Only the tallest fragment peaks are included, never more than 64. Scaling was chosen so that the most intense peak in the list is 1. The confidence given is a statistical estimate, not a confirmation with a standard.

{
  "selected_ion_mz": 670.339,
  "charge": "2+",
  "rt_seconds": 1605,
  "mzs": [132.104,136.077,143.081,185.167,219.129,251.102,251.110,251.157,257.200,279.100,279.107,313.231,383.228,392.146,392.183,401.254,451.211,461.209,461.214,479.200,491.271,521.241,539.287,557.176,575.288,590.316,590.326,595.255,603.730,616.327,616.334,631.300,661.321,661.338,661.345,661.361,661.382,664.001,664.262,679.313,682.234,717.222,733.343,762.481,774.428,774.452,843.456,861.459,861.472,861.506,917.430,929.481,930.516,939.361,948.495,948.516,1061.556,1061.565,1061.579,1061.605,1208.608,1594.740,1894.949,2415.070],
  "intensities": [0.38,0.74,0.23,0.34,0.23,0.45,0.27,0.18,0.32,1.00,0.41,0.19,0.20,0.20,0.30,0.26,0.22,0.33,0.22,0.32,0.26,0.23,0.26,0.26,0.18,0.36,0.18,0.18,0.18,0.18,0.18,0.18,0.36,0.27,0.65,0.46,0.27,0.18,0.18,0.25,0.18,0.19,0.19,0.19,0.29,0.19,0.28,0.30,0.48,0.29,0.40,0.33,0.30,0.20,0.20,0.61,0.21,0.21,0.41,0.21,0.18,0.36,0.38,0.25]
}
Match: YDLSSLAKSEGGL
Certainty: 90%
Other contenders: none in contention
Modifications: none; Formula: C58H94N14O22; Theoretical neutral mass: 1338.6667 Da; Intensity explained: 35%
Interpreted peaks:
y1	132.104
immonium Y	136.077
a2	251.102
b2	279.100
b3	392.183
b4-H2O	461.209
y6	590.316
b6-H2O	661.321
parent-H2O^2	661.338
y7	661.345
y8	774.428
y9-H2O	843.456
y9	861.472
y10	948.495
y11	1061.579

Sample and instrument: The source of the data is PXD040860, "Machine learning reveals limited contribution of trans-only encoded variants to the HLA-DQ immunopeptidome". The sample was taken from Homo sapiens. Recorded for this sample: run type: fraction series; strain: IHW09031; material: HLA-homozygous B lymphoblastoid cells; medium: RPMI with 15% fetal bovine serum and sodium pyruvate; extract: HLA-DQ-bound peptides (SPVL3 antibody affinity eluate); fraction: RP-HPLC fraction 22. No protease was added before measurement. The mass spectrometer was TripleTOF 5600.